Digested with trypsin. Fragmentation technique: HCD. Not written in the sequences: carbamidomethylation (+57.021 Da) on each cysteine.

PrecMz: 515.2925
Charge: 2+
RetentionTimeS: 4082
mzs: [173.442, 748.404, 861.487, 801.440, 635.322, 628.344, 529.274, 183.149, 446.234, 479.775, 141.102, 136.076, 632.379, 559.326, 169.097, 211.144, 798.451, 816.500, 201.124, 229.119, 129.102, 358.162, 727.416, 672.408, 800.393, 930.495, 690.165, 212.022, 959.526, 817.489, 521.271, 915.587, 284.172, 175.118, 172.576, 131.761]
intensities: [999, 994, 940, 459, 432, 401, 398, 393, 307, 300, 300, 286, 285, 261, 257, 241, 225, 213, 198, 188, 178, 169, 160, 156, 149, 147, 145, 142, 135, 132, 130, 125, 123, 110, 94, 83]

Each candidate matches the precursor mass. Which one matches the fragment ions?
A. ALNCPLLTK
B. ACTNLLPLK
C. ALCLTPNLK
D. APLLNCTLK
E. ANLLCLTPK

Best fit: D

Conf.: secure, 99%
Fragment annotation: 129.102 -> y1-H2O; 141.102 -> a2; 169.097 -> b2; 479.775 -> y8++; 521.271 -> y4; 635.322 -> y5; 748.404 -> y6; 861.487 -> y7